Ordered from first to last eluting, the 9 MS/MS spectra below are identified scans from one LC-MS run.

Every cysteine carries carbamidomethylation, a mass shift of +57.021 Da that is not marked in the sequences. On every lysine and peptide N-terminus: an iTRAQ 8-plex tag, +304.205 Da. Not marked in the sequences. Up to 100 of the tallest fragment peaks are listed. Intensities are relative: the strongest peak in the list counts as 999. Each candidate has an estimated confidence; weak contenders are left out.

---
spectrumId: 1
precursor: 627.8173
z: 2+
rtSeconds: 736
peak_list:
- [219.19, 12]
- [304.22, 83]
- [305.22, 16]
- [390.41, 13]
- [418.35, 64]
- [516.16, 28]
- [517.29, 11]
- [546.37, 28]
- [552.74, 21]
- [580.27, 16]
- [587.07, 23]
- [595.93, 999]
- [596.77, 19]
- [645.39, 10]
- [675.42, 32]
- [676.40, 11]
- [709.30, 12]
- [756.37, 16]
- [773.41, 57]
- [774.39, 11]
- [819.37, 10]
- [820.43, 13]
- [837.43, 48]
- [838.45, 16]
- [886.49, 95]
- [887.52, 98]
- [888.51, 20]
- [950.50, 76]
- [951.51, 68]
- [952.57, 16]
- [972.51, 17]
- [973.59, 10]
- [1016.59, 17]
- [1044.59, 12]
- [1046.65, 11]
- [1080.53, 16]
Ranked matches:
1. IQEM(+15.99)EER (confidence 0.90)
Ion assignments: y2 (304.22), b1 (418.35), b2 (546.37), b3 (675.42), b3 iso1 (676.40), y6 (837.43), y6 iso1 (838.45), b5 (951.51), b5 iso1 (952.57), b6 (1080.53)

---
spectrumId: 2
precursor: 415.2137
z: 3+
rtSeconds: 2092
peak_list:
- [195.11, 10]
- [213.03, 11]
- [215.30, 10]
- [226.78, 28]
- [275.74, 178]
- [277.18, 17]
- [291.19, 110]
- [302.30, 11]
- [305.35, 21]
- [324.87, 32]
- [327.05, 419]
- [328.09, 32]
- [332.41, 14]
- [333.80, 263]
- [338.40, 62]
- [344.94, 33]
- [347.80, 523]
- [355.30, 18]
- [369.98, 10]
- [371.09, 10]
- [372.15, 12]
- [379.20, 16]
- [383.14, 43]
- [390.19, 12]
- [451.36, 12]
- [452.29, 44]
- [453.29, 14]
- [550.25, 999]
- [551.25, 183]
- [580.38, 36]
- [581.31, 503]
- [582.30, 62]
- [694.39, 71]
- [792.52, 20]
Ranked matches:
1. M(+15.99)ELPDYR (confidence 0.99)
Ion assignments: y4++ (275.74), b2++ (291.19), y2 (338.40), b3++ (347.80), b1 (452.29), y4 (550.25), y4 iso1 (551.25), b2 (581.31), b2 iso1 (582.30), b3 (694.39)

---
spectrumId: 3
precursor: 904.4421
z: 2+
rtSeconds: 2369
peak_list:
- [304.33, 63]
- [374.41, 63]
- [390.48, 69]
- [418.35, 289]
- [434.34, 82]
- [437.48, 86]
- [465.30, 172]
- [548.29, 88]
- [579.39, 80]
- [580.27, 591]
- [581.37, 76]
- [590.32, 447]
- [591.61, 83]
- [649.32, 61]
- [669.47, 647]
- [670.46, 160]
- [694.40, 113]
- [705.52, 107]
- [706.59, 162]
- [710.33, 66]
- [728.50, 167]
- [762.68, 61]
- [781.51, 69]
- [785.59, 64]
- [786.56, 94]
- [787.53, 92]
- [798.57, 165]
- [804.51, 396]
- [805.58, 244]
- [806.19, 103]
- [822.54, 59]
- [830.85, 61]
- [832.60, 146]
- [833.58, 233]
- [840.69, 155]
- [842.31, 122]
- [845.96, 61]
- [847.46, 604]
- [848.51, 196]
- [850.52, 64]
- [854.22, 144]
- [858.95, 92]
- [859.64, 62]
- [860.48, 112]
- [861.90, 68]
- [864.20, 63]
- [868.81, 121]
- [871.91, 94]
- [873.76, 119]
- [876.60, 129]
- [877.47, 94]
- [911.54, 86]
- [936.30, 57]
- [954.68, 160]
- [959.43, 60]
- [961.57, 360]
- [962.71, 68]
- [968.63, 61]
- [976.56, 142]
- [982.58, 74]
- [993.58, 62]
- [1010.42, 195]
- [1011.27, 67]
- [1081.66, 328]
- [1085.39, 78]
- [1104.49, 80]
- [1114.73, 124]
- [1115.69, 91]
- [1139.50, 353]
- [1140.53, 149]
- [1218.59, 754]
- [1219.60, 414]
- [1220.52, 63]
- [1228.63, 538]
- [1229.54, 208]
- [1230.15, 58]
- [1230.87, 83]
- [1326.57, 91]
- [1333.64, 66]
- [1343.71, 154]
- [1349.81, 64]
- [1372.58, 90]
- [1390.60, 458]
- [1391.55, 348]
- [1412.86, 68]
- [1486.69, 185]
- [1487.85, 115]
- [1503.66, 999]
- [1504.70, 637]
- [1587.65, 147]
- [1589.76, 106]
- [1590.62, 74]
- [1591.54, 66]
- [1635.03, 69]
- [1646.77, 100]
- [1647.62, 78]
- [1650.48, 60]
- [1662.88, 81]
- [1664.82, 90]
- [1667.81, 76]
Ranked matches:
1. CDNCGVEPIQGVR (confidence 0.99)
Ion assignments: b1 (465.30), b2 (580.27), b2 iso1 (581.37), y6 (669.47), y6 iso1 (670.46), b3 (694.40), y7-NH3 (781.51), y7 (798.57), b4 (854.22), y9 (954.68), b6 (1010.42), b6 iso1 (1011.27), y10 (1114.73), y10 iso1 (1115.69), b7 (1139.50), b7 iso1 (1140.53), b8-H2O (1218.59), b8-H2O iso1 (1219.60), y11 (1228.63), y11 iso1 (1229.54), y12 (1343.71), b9 (1349.81)

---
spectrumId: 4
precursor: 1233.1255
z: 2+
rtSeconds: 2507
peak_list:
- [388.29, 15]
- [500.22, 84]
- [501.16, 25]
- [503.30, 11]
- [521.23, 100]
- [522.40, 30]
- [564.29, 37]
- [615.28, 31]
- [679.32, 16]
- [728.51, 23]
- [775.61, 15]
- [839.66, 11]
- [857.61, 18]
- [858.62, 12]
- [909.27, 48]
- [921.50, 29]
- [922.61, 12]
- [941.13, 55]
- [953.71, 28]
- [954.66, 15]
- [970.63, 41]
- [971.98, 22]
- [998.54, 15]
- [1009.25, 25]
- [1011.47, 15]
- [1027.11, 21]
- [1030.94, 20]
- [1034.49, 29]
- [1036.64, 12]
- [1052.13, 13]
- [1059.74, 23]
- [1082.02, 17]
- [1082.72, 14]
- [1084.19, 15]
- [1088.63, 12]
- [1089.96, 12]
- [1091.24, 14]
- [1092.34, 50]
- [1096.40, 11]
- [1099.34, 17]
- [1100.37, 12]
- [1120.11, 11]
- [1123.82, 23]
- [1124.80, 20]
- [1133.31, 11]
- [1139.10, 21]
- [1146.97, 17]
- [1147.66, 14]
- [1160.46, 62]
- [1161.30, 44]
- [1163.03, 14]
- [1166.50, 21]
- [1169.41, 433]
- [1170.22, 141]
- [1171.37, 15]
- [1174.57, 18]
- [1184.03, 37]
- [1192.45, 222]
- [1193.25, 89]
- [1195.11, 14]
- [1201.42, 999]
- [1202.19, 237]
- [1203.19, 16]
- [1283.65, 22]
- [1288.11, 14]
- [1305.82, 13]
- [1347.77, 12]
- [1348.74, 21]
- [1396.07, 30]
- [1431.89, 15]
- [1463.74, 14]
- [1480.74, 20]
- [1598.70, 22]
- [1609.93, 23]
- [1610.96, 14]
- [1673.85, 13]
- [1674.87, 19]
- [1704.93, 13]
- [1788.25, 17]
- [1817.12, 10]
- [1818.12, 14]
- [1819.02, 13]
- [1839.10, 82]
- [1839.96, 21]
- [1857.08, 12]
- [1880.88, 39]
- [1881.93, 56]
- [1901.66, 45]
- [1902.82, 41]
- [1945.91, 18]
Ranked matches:
1. TDKTM(+15.99)TELEIDM(+15.99)NQR (confidence 0.99)
Ion assignments: b2 (521.23), b2 iso1 (522.40), y4 (564.29), y7 (921.50), y7 iso1 (922.61), b3 (953.71), b3 iso1 (954.66), y8 (1034.49), b5 (1201.42)

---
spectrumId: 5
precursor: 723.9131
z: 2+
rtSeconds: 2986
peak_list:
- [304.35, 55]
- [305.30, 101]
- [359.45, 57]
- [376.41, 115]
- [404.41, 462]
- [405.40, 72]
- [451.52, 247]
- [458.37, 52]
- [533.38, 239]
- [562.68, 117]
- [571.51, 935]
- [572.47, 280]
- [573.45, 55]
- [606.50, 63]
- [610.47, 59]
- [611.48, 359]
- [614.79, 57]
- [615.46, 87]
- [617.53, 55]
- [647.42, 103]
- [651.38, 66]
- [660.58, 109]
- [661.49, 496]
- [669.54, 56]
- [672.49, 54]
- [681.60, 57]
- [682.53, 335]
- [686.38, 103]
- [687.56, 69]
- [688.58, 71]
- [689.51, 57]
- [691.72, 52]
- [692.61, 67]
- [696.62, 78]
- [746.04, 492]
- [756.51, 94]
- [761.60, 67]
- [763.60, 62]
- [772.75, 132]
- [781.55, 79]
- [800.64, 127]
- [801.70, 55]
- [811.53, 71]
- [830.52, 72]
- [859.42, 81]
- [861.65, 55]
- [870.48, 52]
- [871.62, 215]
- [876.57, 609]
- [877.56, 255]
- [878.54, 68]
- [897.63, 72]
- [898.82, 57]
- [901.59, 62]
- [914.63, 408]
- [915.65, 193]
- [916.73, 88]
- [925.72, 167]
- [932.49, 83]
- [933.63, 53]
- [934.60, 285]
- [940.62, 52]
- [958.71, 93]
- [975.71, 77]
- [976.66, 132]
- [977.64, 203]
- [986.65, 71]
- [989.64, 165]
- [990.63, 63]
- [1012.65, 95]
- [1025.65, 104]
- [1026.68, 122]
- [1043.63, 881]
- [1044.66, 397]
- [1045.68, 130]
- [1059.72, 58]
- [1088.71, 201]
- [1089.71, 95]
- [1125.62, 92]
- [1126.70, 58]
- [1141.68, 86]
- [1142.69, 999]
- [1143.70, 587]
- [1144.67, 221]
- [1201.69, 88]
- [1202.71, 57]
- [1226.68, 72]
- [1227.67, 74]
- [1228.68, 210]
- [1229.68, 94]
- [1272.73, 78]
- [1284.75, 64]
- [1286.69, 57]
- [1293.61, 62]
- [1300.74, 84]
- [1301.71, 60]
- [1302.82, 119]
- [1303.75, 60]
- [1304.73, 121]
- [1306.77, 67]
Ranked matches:
1. VENNDLVIAR (confidence 0.99)
Ion assignments: y3 (359.45), a1 (376.41), b1 (404.41), b1 iso1 (405.40), y4 (458.37), b2 (533.38), y5 (571.51), y5 iso1 (572.47), b3 (647.42), y6-NH3 (669.54), y6 (686.38), b4 (761.60), y7 (800.64), y7 iso1 (801.70), b5 (876.57), b5 iso1 (877.56), y8-NH3 (897.63), y8 (914.63), y8 iso1 (915.65), b6 (989.64), b6 iso1 (990.63), y9-H2O (1025.65), y9-NH3 (1026.68), y9 (1043.63), y9 iso1 (1044.66), b7 (1088.71), b7 iso1 (1089.71), b8 (1201.69), b8 iso1 (1202.71), b9 (1272.73)

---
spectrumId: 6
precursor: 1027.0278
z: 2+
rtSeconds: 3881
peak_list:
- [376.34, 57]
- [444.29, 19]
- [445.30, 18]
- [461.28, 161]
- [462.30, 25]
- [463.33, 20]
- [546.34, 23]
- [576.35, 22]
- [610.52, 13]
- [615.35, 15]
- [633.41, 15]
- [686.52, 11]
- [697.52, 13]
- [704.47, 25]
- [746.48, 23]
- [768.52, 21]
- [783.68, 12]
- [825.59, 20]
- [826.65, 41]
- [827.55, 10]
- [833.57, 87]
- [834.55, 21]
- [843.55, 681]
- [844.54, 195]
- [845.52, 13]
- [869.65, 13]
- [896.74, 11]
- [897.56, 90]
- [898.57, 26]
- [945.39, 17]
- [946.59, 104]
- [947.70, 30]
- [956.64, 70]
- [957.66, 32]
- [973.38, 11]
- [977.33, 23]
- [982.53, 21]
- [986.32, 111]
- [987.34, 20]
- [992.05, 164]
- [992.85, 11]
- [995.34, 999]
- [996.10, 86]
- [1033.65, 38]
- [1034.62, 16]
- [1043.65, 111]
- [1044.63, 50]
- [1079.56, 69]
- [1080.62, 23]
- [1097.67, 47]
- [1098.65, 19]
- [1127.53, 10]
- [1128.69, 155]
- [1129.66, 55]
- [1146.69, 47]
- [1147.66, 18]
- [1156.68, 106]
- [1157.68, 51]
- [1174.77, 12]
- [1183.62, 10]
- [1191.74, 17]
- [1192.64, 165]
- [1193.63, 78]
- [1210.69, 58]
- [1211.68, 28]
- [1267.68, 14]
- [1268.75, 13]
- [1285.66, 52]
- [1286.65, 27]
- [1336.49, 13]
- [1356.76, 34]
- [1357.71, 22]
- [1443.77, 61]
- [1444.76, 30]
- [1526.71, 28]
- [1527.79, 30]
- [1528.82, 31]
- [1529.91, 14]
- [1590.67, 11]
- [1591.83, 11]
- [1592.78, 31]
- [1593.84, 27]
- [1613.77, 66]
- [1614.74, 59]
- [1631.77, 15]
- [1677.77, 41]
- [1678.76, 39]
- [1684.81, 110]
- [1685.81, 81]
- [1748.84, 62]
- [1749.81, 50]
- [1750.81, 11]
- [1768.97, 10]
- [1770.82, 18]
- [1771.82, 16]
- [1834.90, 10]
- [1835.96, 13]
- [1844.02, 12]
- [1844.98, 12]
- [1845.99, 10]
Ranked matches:
1. ASM(+15.99)SAELSIPGLDNATR (confidence 0.99)
Ion assignments: b1 (376.34), y4 (461.28), y4 iso1 (462.30), b2 (463.33), y5 (576.35), y7 (746.48), b5 (768.52), y8-H2O (825.59), y8 (843.55), y8 iso1 (844.54), b6 (897.56), b6 iso1 (898.57), y9 (956.64), y9 iso1 (957.66), a7 (982.53), y10 (1043.65), y10 iso1 (1044.63), b8-H2O (1079.56), b8 (1097.67), b8 iso1 (1098.65), y11 (1156.68), y11 iso1 (1157.68), b9-H2O (1192.64), b9-H2O iso1 (1193.63), b9 (1210.69), b9 iso1 (1211.68), y12 (1285.66), y12 iso1 (1286.65), y13 (1356.76), y13 iso1 (1357.71), y14 (1443.77), y14 iso1 (1444.76), b13 (1592.78), b13 iso1 (1593.84), y16 (1677.77), y16 iso1 (1678.76)

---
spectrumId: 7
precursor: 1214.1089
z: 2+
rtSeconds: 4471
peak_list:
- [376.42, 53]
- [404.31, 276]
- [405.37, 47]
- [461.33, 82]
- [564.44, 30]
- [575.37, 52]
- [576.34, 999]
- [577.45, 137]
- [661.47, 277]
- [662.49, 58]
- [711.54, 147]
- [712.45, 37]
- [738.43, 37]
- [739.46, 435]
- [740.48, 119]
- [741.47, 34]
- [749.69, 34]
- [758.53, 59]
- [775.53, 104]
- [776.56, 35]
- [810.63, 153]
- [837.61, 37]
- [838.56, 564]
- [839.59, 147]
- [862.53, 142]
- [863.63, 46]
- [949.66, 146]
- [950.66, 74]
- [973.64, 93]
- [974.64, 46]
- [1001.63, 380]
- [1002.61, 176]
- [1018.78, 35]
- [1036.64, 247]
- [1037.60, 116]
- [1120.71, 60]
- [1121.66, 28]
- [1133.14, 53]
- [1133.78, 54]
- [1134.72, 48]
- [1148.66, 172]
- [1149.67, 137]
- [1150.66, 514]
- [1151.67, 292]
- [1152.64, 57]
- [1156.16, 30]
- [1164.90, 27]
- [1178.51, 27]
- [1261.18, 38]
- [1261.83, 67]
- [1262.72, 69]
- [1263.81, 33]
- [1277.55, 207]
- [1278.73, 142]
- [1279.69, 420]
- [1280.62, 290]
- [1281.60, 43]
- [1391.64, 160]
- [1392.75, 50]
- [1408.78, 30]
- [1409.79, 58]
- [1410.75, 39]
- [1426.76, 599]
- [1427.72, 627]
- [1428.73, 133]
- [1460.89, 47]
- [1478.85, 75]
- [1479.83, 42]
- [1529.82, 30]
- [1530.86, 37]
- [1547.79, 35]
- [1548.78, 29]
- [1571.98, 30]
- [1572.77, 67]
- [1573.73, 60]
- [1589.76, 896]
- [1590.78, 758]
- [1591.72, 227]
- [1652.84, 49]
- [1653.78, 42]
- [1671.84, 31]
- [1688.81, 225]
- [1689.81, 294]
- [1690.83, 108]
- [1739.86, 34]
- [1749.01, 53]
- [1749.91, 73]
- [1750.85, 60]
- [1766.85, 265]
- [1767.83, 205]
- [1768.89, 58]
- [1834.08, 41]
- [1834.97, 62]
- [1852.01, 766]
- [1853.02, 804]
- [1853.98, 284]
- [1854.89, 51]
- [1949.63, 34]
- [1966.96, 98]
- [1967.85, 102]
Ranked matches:
1. VGDYVYFENSSSNPYLIR (confidence 0.99)
Ion assignments: a1 (376.42), b1 (404.31), b1 iso1 (405.37), b2 (461.33), y4 (564.44), b3 (576.34), b3 iso1 (577.45), y5 (661.47), y5 iso1 (662.49), a4 (711.54), b4 (739.46), b4 iso1 (740.48), y6-NH3 (758.53), y6 (775.53), y6 iso1 (776.56), a5 (810.63), b5 (838.56), b5 iso1 (839.59), y7 (862.53), y7 iso1 (863.63), y8 (949.66), y8 iso1 (950.66), a6 (973.64), b6 (1001.63), b6 iso1 (1002.61), y9 (1036.64), y9 iso1 (1037.60), a7 (1120.71), b7 (1148.66), b7 iso1 (1149.67), y10 (1150.66), y10 iso1 (1151.67), y11-H2O (1261.83), y11-NH3 (1262.72), y11-NH3 iso1 (1263.81), b8 (1277.55), b8 iso1 (1278.73), y11 (1279.69), y11 iso1 (1280.62), b9 (1391.64), b9 iso1 (1392.75), y12-H2O (1408.78), y12-NH3 (1409.79), y12-NH3 iso1 (1410.75), y12 (1426.76), y12 iso1 (1427.72), b10-H2O (1460.89), b10 (1478.85), b10 iso1 (1479.83), b11-H2O (1547.79), y13-NH3 (1572.77), y13-NH3 iso1 (1573.73), y13 (1589.76), y13 iso1 (1590.78), b12 (1652.84), b12 iso1 (1653.78), y14-NH3 (1671.84), y14 (1688.81), b13-H2O (1749.01), b13-NH3 (1749.91), b13-NH3 iso1 (1750.85), b13 (1766.85), b13 iso1 (1767.83), y15-H2O (1834.08), y15-NH3 (1834.97), y15 (1852.01), y15 iso1 (1853.02), y16 (1966.96), y16 iso1 (1967.85)

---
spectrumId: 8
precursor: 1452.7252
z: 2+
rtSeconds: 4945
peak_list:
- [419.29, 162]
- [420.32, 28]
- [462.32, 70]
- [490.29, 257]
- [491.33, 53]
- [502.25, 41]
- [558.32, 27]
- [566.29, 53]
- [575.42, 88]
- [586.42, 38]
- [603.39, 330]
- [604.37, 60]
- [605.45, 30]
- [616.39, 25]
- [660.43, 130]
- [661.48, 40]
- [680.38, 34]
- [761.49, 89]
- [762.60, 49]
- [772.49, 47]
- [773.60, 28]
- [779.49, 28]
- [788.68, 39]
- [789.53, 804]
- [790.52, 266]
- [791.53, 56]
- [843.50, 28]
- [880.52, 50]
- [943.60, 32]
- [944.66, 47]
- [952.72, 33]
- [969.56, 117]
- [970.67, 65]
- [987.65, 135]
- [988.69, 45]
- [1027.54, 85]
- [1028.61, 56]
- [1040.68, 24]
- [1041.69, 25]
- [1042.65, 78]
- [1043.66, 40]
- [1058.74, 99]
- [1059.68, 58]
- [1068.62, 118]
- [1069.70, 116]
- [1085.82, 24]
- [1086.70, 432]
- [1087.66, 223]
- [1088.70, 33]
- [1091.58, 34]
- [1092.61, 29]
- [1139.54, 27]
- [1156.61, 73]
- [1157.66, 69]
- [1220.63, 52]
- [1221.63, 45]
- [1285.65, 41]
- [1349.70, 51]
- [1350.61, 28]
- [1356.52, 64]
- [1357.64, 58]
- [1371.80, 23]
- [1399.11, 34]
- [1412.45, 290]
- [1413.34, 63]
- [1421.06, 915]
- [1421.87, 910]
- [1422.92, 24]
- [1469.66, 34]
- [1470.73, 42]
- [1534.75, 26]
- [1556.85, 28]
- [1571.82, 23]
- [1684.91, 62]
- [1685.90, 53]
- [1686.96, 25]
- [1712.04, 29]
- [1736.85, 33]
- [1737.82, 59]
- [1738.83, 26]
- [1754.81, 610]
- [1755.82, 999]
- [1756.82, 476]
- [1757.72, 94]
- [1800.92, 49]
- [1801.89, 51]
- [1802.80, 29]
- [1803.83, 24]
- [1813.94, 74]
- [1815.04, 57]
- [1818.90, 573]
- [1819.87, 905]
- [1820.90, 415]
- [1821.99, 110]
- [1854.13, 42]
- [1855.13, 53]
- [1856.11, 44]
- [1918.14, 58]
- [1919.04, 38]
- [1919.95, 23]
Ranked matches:
1. NAIGEPTVPSTLAEEFTYNPFM(+15.99)R (confidence 0.99)
Ion assignments: b1 (419.29), b1 iso1 (420.32), a2 (462.32), b2 (490.29), b2 iso1 (491.33), y4 (566.29), a3 (575.42), b3-NH3 (586.42), b3 (603.39), b3 iso1 (604.37), b4 (660.43), b4 iso1 (661.48), y5 (680.38), a5 (761.49), b5-NH3 (772.49), b5-NH3 iso1 (773.60), b5 (789.53), b5 iso1 (790.52), y6 (843.50), b7-H2O (969.56), b7 (987.65), b7 iso1 (988.69), y18++ or a8 (1058.74), b8-H2O (1068.62), b8 (1086.70), b8 iso1 (1087.66), y8 (1091.58), y8 iso1 (1092.61), y9 (1220.63), y9 iso1 (1221.63), y10 (1349.70), y10 iso1 (1350.61), b11 (1371.80), b14 (1684.91), b14 iso1 (1685.90), y15-H2O (1800.92), b15 (1813.94), b15 iso1 (1815.04), y15 (1818.90)

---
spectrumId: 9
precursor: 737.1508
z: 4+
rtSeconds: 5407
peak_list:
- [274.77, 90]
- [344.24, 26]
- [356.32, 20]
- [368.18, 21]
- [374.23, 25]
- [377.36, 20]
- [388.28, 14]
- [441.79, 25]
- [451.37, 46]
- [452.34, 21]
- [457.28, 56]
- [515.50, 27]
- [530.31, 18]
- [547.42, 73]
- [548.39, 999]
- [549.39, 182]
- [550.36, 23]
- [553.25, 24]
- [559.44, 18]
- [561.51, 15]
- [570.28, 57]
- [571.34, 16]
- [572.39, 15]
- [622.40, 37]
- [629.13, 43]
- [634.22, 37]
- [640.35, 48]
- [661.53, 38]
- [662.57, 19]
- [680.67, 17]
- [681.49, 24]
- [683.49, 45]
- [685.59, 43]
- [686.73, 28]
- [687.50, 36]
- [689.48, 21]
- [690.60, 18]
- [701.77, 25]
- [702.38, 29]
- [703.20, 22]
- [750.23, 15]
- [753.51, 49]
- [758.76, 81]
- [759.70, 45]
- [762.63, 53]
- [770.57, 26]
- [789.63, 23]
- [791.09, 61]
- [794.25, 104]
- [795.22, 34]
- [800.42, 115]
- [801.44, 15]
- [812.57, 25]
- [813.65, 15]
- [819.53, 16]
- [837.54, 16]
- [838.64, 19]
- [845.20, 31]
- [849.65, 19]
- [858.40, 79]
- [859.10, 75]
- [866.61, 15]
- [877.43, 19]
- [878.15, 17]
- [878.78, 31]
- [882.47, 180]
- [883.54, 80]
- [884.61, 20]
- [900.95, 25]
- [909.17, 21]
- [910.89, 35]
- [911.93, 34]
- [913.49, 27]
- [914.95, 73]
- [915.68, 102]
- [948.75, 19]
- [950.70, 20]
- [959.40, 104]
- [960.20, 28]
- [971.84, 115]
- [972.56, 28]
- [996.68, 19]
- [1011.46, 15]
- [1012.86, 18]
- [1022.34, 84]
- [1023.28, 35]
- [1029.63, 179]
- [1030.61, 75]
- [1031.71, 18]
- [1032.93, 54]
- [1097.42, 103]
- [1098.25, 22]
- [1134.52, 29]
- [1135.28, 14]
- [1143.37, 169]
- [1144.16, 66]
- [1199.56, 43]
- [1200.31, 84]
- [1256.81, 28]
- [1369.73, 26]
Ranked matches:
1. TM(+15.99)SIEFPEM(+15.99)LAEIITNQIPK (confidence 0.99)
Ion assignments: y2++ (274.77), y1 (451.37), y2 (548.39), y2 iso1 (549.39), b2 (553.25), b3-H2O (622.40), b3 (640.35), y3 (661.53), y3 iso1 (662.57), b4 (753.51), b10++ (758.76), y4 (789.63), b11++ (794.25), b5 (882.47), b5 iso1 (883.54), y14++ (959.40), b14++ (971.84), b15++ (1022.34), b6 (1029.63), b6 iso1 (1030.61), y16++ (1097.42), b17++ (1143.37)

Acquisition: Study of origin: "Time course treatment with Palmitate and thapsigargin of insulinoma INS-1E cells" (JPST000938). The sample was sourced from Rattus rattus. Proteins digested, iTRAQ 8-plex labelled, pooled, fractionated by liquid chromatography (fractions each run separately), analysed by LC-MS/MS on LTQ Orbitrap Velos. Recorded for this sample: material: INS-1E insulinoma cells; strain: INS-1E. The digestion used trypsin. Spectra were acquired by CID fragmentation; the instrument was LTQ Orbitrap Velos. Fragment tolerance: 0.5 m/z.